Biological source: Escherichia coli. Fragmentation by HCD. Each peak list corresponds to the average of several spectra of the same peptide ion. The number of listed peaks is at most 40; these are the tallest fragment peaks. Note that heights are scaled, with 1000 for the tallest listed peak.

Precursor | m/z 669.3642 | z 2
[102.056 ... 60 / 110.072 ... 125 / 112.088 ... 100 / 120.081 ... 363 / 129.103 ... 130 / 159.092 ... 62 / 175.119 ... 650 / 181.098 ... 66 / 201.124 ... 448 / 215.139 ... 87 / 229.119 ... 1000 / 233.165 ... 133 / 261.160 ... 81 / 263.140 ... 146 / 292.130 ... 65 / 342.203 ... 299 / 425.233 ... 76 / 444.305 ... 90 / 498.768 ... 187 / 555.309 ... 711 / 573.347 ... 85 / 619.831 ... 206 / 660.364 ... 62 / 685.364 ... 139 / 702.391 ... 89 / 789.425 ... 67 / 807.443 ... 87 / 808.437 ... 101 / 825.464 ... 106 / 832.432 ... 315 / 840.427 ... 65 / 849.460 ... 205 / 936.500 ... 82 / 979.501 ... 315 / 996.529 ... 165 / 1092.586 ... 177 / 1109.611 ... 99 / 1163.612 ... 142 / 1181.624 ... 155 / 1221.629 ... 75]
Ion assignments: 175.119: y1, 444.305: y3, 573.347: y4, 702.391: y5, 849.460: y6, 425.233: y6++, 996.529: y7, 498.768: y7++, 1109.611: y8, 555.309: y8++, 619.831: y9++, 229.119: b2, 342.203: b3, 1163.612: b9, 685.364: y5-NH3, 832.432: y6-NH3, 979.501: y7-NH3, 1092.586: y8-NH3, 1221.629: y9-NH3, 201.124: a2, 660.364: precursor-H2O++, 233.165: internal-LF-CO, 261.160: internal-LF, 102.056: imm E, 112.088: imm R-NH3, 120.081: imm F
Top candidate: VELFFEEIRR
Match confidence: almost certain
Molecular formula: C62H96N16O17
Monoisotopic mass: 1336.7139 Da
Matched intensity: 82%
Protein match: Integration host factor subunit alpha (ihfA, P0A6X7)
Species: Escherichia coli
Residues the ladder does not order: I8-R9